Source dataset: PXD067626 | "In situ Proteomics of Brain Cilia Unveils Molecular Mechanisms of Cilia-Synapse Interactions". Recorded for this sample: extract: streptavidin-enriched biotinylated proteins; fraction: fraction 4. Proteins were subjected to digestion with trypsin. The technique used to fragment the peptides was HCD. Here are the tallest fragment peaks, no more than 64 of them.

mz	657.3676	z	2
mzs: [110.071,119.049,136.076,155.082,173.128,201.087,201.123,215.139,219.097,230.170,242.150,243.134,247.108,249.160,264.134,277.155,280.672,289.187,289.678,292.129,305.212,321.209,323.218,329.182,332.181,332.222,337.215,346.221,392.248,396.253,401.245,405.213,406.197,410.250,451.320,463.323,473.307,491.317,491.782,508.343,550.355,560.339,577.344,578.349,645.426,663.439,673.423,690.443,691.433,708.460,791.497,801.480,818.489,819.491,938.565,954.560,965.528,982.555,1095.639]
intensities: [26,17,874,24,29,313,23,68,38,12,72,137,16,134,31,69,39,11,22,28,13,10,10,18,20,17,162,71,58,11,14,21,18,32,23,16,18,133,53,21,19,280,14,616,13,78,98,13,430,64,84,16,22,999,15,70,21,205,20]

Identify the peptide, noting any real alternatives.
(tmtpro)-SVSIQYLEA
Confidence: 0.99

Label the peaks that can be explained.
136.076 is Imm-Y, 173.128 is int SI-CO, 201.087 is y(2)-H2O, 201.123 is int SI, 215.139 is int LE-CO, 219.097 is y(2), 242.150 is int IQ, 243.134 is int LE, 249.160 is int YL-CO, 264.134 is int QY-CO, 277.155 is int YL, 292.129 is int QY, 305.212 is cleaved tag, 329.182 is int SIQ, 332.181 is y(3), 392.248 is b(1), 405.213 is int IQY, 406.197 is int YLE, 463.323 is a(2), 473.307 is b(2)-H2O, 491.317 is b(2), 550.355 is a(3), 560.339 is b(3)-H2O, 578.349 is b(3), 663.439 is a(4), 673.423 is b(4)-H2O, 691.433 is b(4), 791.497 is a(5), 801.480 is b(5)-H2O, 819.491 is b(5), 954.560 is a(6), 965.528 is b(6)-NH3, 982.555 is b(6), 1095.639 is b(7)

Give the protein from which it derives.
Aminoacylase-1 (Acy1, Q99JW2), residues 116 to 124.